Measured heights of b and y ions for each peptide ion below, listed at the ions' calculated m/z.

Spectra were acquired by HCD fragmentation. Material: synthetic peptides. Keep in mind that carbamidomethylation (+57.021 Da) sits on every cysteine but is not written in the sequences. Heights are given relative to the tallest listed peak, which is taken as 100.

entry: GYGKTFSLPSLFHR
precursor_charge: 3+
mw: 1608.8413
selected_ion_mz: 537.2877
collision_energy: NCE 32
masses: [136.074,156.593,175.119,221.092,230.127,278.114,286.669,312.178,330.185,371.182,378.711,406.208,435.253,459.246,476.250,507.256,572.330,602.827,654.325,659.362,695.385,741.357,756.415,854.441,869.499,956.531,1038.526,1103.600,1151.609,1204.647]
heights: [11,1,17,5,2,1,3,10,3,1,70,3,2,30,1,3,26,1,6,56,3,29,100,15,2,3,2,1,1,1]
assignment: ["imm. Y","y2^2+","y1","b2","y3^2+","b3","y4^2+","y2","y5^2+","b7^2+","y6^2+","b4","y7^2+","y3","b9^2+","b5","y4","y10^2+","b6","y5","y12^2+","b7","y6","b8","y7","y8","b10","y9","b11","y10"]

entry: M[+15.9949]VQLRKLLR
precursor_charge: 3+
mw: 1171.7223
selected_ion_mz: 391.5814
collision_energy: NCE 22
masses: [175.119,201.147,247.111,265.195,288.203,322.681,343.245,375.170,386.729,399.787,401.287,443.271,463.817,488.254,513.351,529.382]
heights: [3,1,7,1,6,1,8,3,2,19,10,2,100,1,41,2]
assignment: ["y1","y3^2+","b2","y4^2+","y2","b5^2+","y5^2+","b3","b6^2+","y6^2+","y3","b7^2+","y7^2+","b4","y8^2+","y4"]

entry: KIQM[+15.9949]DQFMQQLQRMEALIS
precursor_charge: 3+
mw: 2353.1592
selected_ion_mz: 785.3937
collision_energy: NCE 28
masses: [106.050,219.134,370.245,454.221,519.741,583.770,632.307,647.800,704.342,760.366,846.421,907.434,911.942,947.498,976.463,1011.982,1038.475,1068.524]
heights: [5,46,3,5,4,5,4,11,8,5,12,8,11,4,26,95,6,100]
assignment: ["y1","y2","b3","b7^2+","b8^2+","b9^2+","b5","b10^2+","b11^2+","b6","b13^2+","b7","b14^2+","y8","b15^2+","b16^2+","b8","b17^2+"]

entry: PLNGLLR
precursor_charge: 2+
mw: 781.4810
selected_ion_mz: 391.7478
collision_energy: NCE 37
masses: [175.119,211.144,288.203,382.208,401.287,458.309,572.352,685.436]
heights: [73,16,12,2,4,35,100,76]
assignment: ["y1","b2","y2","b4","y3","y4","y5","y6"]

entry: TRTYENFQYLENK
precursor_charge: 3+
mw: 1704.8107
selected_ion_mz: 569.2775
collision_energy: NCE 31
masses: [147.113,252.145,258.156,261.156,326.158,333.676,359.204,383.180,390.198,397.706,456.714,471.240,503.282,520.743,522.267,602.275,651.310,666.346,765.353,794.404,912.421,941.473,1040.480,1055.516,1203.543]
heights: [9,2,8,40,7,4,6,6,23,1,22,3,40,2,27,3,44,83,100,22,22,5,13,1,2]
assignment: ["y1","y4^2+","b2","y2","b5^2+","y5^2+","b3","b6^2+","y3","y6^2+","b7^2+","y7^2+","y4","b8^2+","b4","b9^2+","b5","y5","b6","y6","b7","y7","b8","y8","b9"]

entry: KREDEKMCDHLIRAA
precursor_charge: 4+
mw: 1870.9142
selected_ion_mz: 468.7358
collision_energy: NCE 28
masses: [265.140,272.184,317.193,340.714,393.709,398.174,405.543,430.277,443.861,448.557,459.229,478.243,481.555,529.273,543.361,543.763,581.947,596.758,607.810,665.287,672.332]
heights: [12,5,6,12,9,3,9,42,21,100,5,16,6,98,31,47,4,9,13,26,8]
assignment: ["b4^2+","y5^2+","y3","y6^2+","b6^2+","b9^3+","y10^3+","y4","b10^3+","y11^3+","b7^2+","y8^2+","b11^3+","b4","y5","y9^2+","y14^3+","b9^2+","y10^2+","b10^2+","y11^2+"]

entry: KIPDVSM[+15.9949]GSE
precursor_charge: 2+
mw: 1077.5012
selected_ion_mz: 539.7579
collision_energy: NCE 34
masses: [148.060,235.092,242.186,277.171,292.114,320.687,339.239,394.205,422.715,439.149,526.181,553.334,625.250,640.366,740.277,837.329,844.423,931.455]
heights: [100,30,52,1,6,1,3,2,4,9,19,11,3,5,1,28,7,6]
assignment: ["y1","y2","b2","b5^2+","y3","b6^2+","b3","b7^2+","b8^2+","y4","y5","b5","y6","b6","y7","y8","b8","b9"]

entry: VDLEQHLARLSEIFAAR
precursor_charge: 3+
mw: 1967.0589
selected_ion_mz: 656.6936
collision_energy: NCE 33
masses: [175.119,215.103,246.156,317.193,328.187,397.214,457.229,464.262,531.788,531.806,567.325,577.346,588.330,623.867,631.846,692.396,696.367,706.388,722.347,752.910,756.426,793.420,820.947,826.444,835.431,877.489,906.504,935.003]
heights: [21,34,2,5,15,1,7,17,21,21,44,19,4,59,4,100,8,11,6,5,88,15,80,5,5,65,9,72]
assignment: ["y1","b2","y2","y3","b3","y7^2+","b4","y4","b9^2+","y9^2+","y10^2+","y5","b10^2+","y11^2+","b11^2+","y12^2+","b12^2+","y6","b6","b13^2+","y13^2+","y7","y14^2+","b14^2+","b7","y15^2+","y8","y16^2+"]

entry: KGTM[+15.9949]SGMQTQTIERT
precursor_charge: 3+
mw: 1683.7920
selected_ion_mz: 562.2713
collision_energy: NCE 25
masses: [120.066,276.167,289.634,310.174,355.154,374.203,405.209,419.183,424.727,434.207,469.707,518.293,533.736,578.260,584.260,619.341,709.301,747.400,783.374,837.359,848.447,938.407,1066.466]
heights: [18,11,9,6,7,6,28,19,13,4,36,48,8,19,21,100,38,31,6,42,27,14,3]
assignment: ["y1","y2","b6^2+","y5^2+","b7^2+","y6^2+","y3","b8^2+","y7^2+","b4","b9^2+","y4","b10^2+","b6","b11^2+","y5","b7","y6","b14^2+","b8","y7","b9","b10"]

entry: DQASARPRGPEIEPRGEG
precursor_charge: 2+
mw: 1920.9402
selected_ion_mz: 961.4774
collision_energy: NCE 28
masses: [244.093,515.257,629.300,725.381,757.384,830.929,839.935,859.440,882.454,903.964,923.961,983.479,1040.501,1165.571,1293.655,1407.698]
heights: [2,50,6,3,9,7,3,10,7,100,67,3,6,4,2,8]
assignment: ["b2","y5","b6","y13^2+","y7","b15^2+","y16^2+","b16^2+","b8","y17^2+","b17^2+","y9","y10","b11","y12","b13"]

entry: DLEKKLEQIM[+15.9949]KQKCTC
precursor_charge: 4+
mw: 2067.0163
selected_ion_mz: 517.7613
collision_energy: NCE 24
masses: [179.048,229.118,280.096,348.644,358.161,364.221,412.691,428.742,440.127,458.255,485.565,486.256,492.772,500.941,528.263,542.751,543.640,568.222,570.961,596.983,606.780,613.976,630.666,651.670,671.302,686.879,696.280,791.891,824.375]
heights: [66,30,6,9,6,3,3,5,6,8,3,5,6,6,8,7,9,13,38,9,11,100,84,4,6,13,7,4,3]
assignment: ["y1","b2","y2","y5^2+","b3","b6^2+","y6^2+","b7^2+","y3","b11^3+","y11^3+","b4","b8^2+","b12^3+","y12^3+","y8^2+","b13^3+","y4","y13^3+","b14^3+","y9^2+","y14^3+","b15^3+","y15^3+","y10^2+","b11^2+","y5","y12^2+","y6"]

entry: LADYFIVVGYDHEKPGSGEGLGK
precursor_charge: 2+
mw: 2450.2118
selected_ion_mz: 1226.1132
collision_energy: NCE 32
masses: [147.113,185.128,204.134,300.155,317.218,374.240,463.219,560.304,610.287,647.336,704.357,723.371,765.863,801.410,822.440,864.931,929.505,978.529,1058.548,1195.607,1310.634,1473.697,1530.718,1629.787,1650.816,1728.855]
heights: [5,10,11,57,5,28,22,18,71,5,6,31,4,100,15,4,27,3,8,27,4,6,28,12,5,8]
assignment: ["y1","b2","y2","b3","y3","y4","b4","y6","b5","y7","y8","b6","y15^2+","y9","b7","y17^2+","y10","b9","y11","y12","y13","y14","y15","y16","b14","y17"]

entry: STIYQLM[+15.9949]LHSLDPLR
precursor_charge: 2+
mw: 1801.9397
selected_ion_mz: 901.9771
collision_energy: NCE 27
masses: [175.119,189.087,302.171,385.256,465.234,500.283,593.293,605.834,613.367,669.864,700.399,706.377,751.395,807.937,837.458,853.412,858.461,950.542,966.496,1097.577,1103.555,1190.587,1210.661,1303.672,1418.698,1501.783,1628.835]
heights: [11,4,14,100,11,13,5,6,8,11,32,5,38,15,31,5,4,18,4,18,11,5,17,3,48,8,3]
assignment: ["y1","b2","b3","y3","b4","y4","b5","y10^2+","y5","y11^2+","y6","b6","y12^2+","y13^2+","y7","b7","y14^2+","y8","b8","y9","b9","b10","y10","b11","b12","y12","b14"]